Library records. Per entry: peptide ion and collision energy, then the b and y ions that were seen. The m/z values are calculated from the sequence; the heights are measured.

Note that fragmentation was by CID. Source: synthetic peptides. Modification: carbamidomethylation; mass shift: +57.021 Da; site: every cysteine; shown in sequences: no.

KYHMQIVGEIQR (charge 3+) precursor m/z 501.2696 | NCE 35
146.586 1 b2^2
152.092 1 y2^2
175.119 1 y1
208.634 1 y3^2
215.116 1 b3^2
273.156 1 y4^2
292.166 1 b2
301.666 1 y5^2
303.178 4 y2
407.743 2 y7^2
416.262 13 y3
429.224 6 b3
450.742 1 b7^2
471.772 2 y8^2
537.292 2 y9^2
543.774 10 b9^2
545.304 10 y4
560.265 3 b4
600.316 2 b10^2
602.326 100 y5
605.822 2 y10^2
664.345 3 b11^2
687.353 7 y11^2
688.324 9 b5
701.394 33 y6
801.408 12 b6
814.478 8 y7
900.476 2 b7
942.537 1 y8
957.497 1 b8
1073.577 1 y9
1086.540 1 b9
1199.624 1 b10

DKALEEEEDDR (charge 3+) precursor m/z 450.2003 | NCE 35
158.087 1 b3^2
175.119 13 y1
203.090 2 y3^2
244.129 20 b2
267.611 18 y4^2
279.150 18 b5^2
290.146 18 y2
315.166 6 b3
332.133 26 y5^2
343.671 56 b6^2
396.654 38 y6^2
405.173 80 y3
408.193 84 b7^2
428.250 88 b4
461.175 35 y7^2
472.714 50 b8^2
517.717 13 y8^2
530.227 11 b9^2
534.215 100 y4
553.236 35 y9^2
557.293 50 b5
587.741 9 b10^2
617.283 7 y10^2
663.258 32 y5
686.336 31 b6
792.301 6 y6
815.378 15 b7
921.343 1 y7
944.421 1 b8

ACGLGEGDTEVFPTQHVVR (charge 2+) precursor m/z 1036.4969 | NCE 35
289.096 1 b3
373.256 1 y3
402.181 1 b4
459.202 1 b5
510.315 7 y4
588.245 3 b6
606.330 1 y10^2
638.373 3 y5
645.266 1 b7
656.854 1 y11^2
714.367 1 y12^2
739.421 3 y6
760.293 6 b8
807.400 2 y14^2
835.910 6 y15^2
836.474 100 y7
850.373 1 b16^2
861.341 2 b9
892.452 3 y16^2
920.963 14 y17^2
949.441 1 b18^2
983.542 66 y8
990.383 5 b10
1000.978 3 y18^2
1082.611 19 y9
1089.452 10 b11
1211.653 10 y10
1236.520 11 b12
1312.701 22 y11
1333.573 1 b13
1427.728 4 y12
1434.621 1 b14
1484.749 14 y13
1562.679 2 b15
1613.792 2 y14
1670.813 5 y15
1699.738 2 b16
1783.897 1 y16
1798.807 2 b17
1840.919 1 y17
1897.875 4 b18

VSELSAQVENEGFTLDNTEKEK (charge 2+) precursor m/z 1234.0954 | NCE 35
404.250 5 y3
429.234 3 b4
516.266 7 b5
533.293 7 y4
587.304 7 b6
634.341 12 y5
641.320 2 y11^2
715.362 12 b7
748.384 100 y6
762.862 1 y13^2
814.430 16 b8
827.384 5 y14^2
863.411 58 y7
940.947 7 y16^2
943.473 8 b9
976.466 41 y17^2
976.495 41 y8
1019.982 42 y18^2
1057.516 11 b10
1076.524 58 y19^2
1077.542 71 y9
1141.045 33 y20^2
1161.043 10 b21^2
1186.559 88 b11
1224.611 6 y10
1243.580 4 b12
1281.632 73 y11
1390.649 11 b13
1410.675 33 y12
1491.696 7 b14
1524.718 52 y13
1604.780 5 b15
1653.760 86 y14
1719.807 22 b16
1752.829 46 y15
1833.850 2 b17
1880.887 10 y16
1934.898 14 b18
1951.924 13 y17

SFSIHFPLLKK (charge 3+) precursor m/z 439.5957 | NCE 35
138.108 1 y2^2
147.113 6 y1
194.650 1 y3^2
235.108 100 b2
251.192 2 y4^2
275.208 3 y2
286.645 3 b5^2
299.718 31 y5^2
322.140 10 b3
388.292 10 y3
408.706 3 b7^2
435.224 1 b4
465.248 3 b8^2
498.324 39 y8^2
501.376 6 y4
521.790 2 b9^2
572.283 12 b5
585.837 9 b10^2
598.429 45 y5
615.374 44 y10^2
719.351 5 b6
745.497 13 y6
816.404 1 b7
882.556 2 y7
929.488 1 b8
995.640 1 y8
1042.572 3 b9

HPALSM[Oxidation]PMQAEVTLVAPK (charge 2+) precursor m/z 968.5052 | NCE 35
315.203 6 y3
414.271 2 y4
419.240 3 b4
464.279 1 y9^2
506.272 4 b5
527.355 2 y5
528.308 2 y10^2
605.273 1 b11^2
628.403 7 y6
642.355 6 y12^2
653.308 5 b6
654.807 4 b12^2
705.331 9 b13^2
715.873 5 y13^2
727.471 4 y7
750.360 2 b7
759.389 3 y14^2
761.873 3 b14^2
811.407 5 b15^2
846.926 5 b16^2
851.449 14 y16^2
856.514 4 y8
881.401 5 b8
899.976 88 y17^2
927.551 100 y9
1009.459 2 b9
1055.609 3 y10
1080.496 4 b10
1209.539 4 b11
1283.703 37 y12
1308.608 2 b12
1430.738 7 y13
1522.739 3 b14
1621.808 7 b15
1630.854 12 y15
1692.845 18 b16
1701.891 42 y16
1789.898 1 b17

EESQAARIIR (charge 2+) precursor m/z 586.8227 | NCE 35
175.119 7 y1
259.092 3 b2
288.203 6 y2
314.716 1 y5^2
346.124 1 b3
350.235 1 y6^2
401.287 10 y3
443.225 1 b8^2
457.780 100 y8^2
474.183 2 b4
522.301 56 y9^2
545.220 1 b5
557.388 7 y4
616.257 1 b6
628.425 3 y5
699.462 1 y6
772.358 4 b7
827.521 1 y7
885.442 7 b8
914.553 1 y8
998.527 34 b9
1043.596 1 y9

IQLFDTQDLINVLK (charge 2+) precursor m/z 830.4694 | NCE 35
242.150 15 b2
260.197 7 y2
355.234 26 b3
359.265 6 y3
473.308 52 y4
502.302 9 b4
522.308 1 y9^2
579.822 1 y10^2
586.392 19 y5
617.329 12 b5
653.356 1 y11^2
699.476 16 y6
709.898 21 y12^2
718.377 6 b6
773.927 12 y13^2
814.503 30 y7
846.436 5 b7
942.562 25 y8
961.463 9 b8
1043.609 45 y9
1074.547 14 b9
1158.636 78 y10
1187.631 32 b10
1301.674 7 b11
1305.705 85 y11
1400.742 23 b12
1418.789 100 y12
1513.826 10 b13
1546.848 1 y13